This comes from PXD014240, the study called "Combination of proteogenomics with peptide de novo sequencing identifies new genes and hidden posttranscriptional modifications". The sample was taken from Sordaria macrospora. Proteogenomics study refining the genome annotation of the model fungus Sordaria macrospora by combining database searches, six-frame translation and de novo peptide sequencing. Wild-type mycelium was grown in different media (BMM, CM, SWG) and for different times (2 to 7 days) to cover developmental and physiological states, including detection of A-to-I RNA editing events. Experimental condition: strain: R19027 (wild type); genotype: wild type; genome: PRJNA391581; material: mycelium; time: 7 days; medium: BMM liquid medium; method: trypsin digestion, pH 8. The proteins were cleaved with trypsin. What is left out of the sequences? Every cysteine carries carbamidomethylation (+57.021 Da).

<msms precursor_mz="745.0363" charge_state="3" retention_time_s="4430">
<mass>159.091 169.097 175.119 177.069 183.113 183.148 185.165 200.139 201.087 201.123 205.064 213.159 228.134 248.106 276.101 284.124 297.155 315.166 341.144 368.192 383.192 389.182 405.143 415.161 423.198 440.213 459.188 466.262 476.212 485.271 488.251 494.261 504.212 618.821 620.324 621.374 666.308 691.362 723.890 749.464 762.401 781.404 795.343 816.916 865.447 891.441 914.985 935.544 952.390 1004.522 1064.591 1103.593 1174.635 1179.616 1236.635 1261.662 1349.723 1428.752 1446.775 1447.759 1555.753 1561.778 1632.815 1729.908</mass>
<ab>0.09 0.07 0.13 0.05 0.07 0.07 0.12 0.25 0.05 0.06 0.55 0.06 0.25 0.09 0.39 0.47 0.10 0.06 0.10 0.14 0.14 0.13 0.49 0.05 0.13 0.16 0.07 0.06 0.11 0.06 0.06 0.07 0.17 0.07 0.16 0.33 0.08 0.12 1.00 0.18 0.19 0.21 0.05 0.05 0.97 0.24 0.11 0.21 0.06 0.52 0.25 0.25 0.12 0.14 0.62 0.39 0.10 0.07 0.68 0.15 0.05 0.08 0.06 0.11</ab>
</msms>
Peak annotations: Imm-W (159.091), PA internal (169.097), y1 (175.119), a2 (177.069), AE internal (201.087), b2 (205.064), a3 (248.106), b3 (276.101), PAD internal (284.124), b4-64 (341.144), VPAD internal (383.192), b4 (405.143), b5-64 (440.213), PADPL internal (494.261), b5 (504.212), y10^2 (618.821), y5 (621.374), y12^2 (723.890), y6 (749.464), y13^2 (781.404), y14^2 (816.916), y15^2 (865.447), y16^2 (914.985), y7 (935.544), y8 (1064.591), y9 (1179.616), y10 (1236.635), y11 (1349.723), y12-18 (1428.752), y12 (1446.775)
Top candidate: M[+15.9949]GAEVPADPLGDEWKGYILR
How sure: near certain
Chemical formula: C100H153N25O31S | Monoisotopic mass: 2232.0885 Da | Precursor mass error: -0.6 ppm | Explained intensity: 64% | Organism: Sordaria macrospora | Specificity: one end was not made by the enzyme | Order not fixed by the main ion series: M1-G2, G16-L19